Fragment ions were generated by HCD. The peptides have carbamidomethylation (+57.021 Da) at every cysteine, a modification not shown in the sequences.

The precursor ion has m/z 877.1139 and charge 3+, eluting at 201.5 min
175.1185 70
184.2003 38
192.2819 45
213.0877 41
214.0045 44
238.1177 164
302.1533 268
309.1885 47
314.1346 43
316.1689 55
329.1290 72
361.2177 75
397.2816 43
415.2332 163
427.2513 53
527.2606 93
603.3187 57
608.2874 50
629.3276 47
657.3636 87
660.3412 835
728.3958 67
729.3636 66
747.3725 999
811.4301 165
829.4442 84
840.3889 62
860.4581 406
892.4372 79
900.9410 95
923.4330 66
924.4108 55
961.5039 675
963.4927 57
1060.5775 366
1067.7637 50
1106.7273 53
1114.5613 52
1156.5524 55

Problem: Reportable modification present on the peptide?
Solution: No.

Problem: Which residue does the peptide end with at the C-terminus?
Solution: It is arginine (R).

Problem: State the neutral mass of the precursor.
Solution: Applying (m/z − 1.00728) × 3 yields 2628.320 Da.

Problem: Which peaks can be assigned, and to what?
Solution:
175.1185 y1
361.2177 y3
603.3187 y5
660.3412 y6
747.3725 y7
860.4581 y8
961.5039 y9
1060.5775 y10
900.9410 y17++
302.1533 b3
415.2332 b4
657.3636 b6
728.3958 b7
829.4442 b8
729.3636 y7-H2O
892.4372 y17-NH3++
811.4301 b8-H2O
213.0877 internal PD
314.1346 internal TPD
316.1689 internal MAL
329.1290 internal PAC
427.2513 internal ALLE
527.2606 internal PACVV

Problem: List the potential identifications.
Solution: VMALLEATPDTPACVVTLSGNQSVR
Match confidence: 0.99

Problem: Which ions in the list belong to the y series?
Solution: y1, y3, y5, y6, y7, y8, y9, y10 and y17.